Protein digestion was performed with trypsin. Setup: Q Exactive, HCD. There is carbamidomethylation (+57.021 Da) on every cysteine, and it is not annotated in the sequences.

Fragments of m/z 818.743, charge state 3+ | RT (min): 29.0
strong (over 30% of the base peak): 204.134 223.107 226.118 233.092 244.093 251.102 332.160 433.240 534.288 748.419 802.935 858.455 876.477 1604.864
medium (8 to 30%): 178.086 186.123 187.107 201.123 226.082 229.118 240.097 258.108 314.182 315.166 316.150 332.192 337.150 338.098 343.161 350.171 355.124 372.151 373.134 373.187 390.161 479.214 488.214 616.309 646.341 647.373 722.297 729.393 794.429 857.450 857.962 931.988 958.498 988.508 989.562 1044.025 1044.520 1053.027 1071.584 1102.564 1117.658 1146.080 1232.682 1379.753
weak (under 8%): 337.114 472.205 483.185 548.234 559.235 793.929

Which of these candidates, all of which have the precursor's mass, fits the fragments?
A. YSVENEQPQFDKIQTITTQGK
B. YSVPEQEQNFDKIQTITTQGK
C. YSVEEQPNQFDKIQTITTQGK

(A)
How many b and y ions does each candidate match? 21 for A, 16 for B and 18 for C.

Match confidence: confident, 99%
Interpreted peaks: 204.134 (y2), 332.192 (y3), 433.240 (y4), 534.288 (y5), 647.373 (y6), 748.419 (y7), 876.477 (y8), 989.562 (y9), 1117.658 (y10), 1232.682 (y11), 1379.753 (y12), 1604.864 (y14), 802.935 (y14²⁺), 988.508 (y17²⁺), 1053.027 (y18²⁺), 1102.564 (y19²⁺), 1146.080 (y20²⁺), 251.102 (b2), 350.171 (b3), 479.214 (b4), 722.297 (b6), 186.123 (y2-H2O), 187.107 (y2-NH3), 314.182 (y3-H2O), 315.166 (y3-NH3), 793.929 (y14-H2O²⁺), 794.429 (y14-NH3²⁺), 857.962 (y15-H2O²⁺), 1044.025 (y18-H2O²⁺), 1044.520 (y18-NH3²⁺), 233.092 (b2-H2O), 332.160 (b3-H2O), 223.107 (a2), 201.123 (int. VE-CO), 226.082 (int. EN-H2O), 226.118 (int. QP), 229.118 (int. VE), 240.097 (int. EQ-H2O), 244.093 (int. EN), 258.108 (int. EQ), 316.150 (int. SVE), 343.161 (int. VEN), 355.124 (int. ENE-H2O), 372.151 (int. NEQ), 373.134 (int. ENE), 373.187 (int. PQF), 472.205 (int. VENE), 488.214 (int. PQFD), 616.309 (int. PQFDK), 729.393 (int. PQFDKI)